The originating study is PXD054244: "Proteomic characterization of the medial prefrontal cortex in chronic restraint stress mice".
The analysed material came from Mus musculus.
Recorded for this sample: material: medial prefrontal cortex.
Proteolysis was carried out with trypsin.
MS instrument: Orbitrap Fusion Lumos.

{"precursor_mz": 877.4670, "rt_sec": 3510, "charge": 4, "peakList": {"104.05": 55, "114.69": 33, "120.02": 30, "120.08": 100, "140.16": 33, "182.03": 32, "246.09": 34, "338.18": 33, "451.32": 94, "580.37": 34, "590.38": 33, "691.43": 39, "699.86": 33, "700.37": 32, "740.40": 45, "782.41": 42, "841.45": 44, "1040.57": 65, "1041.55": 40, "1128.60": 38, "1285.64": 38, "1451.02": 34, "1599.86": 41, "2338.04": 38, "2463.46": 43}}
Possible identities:
  [TMTpro]-VVSTFSDMNIILAGGQVDNLSSLTC[Carbamidomethyl]EK[TMTpro]	0.90
Monoisotopic mass: 3505.8294 Da
Precursor mass error: +2.7 ppm
Matched intensity: 61%
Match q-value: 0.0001
Protein's organism: Mus musculus
Measured neutral mass: 3505.839 Da
Residues whose order the peaks leave open: V1-S3, F5-D7, M8-N9, I10-L20, S22-L23
Annotation:
451.32,y1 +K[TMTpro]
580.37,y2 +E
740.40,y3 +C[Carbamidomethyl]
841.45,y4 +T
1041.55,y6 +SL
1128.60,y7 +S
590.38,b3 +[TMTpro]-VVS
691.43,b4 +T
1040.57,b7 +FSD
1285.64,b9 +MN
246.09,MN internal
104.05,imm. M
120.08,imm. F